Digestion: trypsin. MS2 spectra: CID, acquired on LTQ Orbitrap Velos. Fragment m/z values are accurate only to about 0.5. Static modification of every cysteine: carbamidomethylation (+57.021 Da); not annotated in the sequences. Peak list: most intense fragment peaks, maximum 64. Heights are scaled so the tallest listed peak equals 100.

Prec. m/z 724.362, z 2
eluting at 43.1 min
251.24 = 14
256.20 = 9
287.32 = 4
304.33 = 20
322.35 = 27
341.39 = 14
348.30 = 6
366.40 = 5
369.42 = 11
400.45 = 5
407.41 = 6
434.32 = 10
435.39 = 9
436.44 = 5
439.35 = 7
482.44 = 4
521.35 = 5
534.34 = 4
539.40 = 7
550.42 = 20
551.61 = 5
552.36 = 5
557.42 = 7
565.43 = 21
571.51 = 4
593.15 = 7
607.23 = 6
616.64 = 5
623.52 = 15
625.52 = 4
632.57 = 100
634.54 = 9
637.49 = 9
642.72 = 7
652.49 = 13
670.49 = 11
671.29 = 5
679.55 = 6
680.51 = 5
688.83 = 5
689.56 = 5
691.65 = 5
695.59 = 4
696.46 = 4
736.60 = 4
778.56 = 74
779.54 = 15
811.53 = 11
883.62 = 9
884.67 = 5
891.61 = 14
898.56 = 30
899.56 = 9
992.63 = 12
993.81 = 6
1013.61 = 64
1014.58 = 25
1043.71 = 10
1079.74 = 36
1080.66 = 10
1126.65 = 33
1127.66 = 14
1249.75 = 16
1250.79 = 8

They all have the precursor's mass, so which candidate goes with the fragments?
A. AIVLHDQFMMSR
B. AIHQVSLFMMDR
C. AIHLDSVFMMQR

Candidate C.

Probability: 99%
Ions assigned:
| m/z | ion |
|---|---|
| 434.32 | y3 +MQR |
| 565.43 | y4 +M |
| 811.53 | y6 +VF |
| 898.56 | y7 +S |
| 1013.61 | y8 +D |
| 1126.65 | y9 +L |
| 632.57 | y10 2+ +H |
| 322.35 | b3 +AIH |
| 435.39 | b4 +L |
| 550.42 | b5 +D |
| 637.49 | b6 +S |
| 736.60 | b7 +V |
| 883.62 | b8 +F |
| 623.52 | y10-H2O 2+ |
| 304.33 | b3-H2O |
| 407.41 | a4 |
| 551.61 | b5 isotope |
| 884.67 | b8 isotope |
| 899.56 | y7 isotope |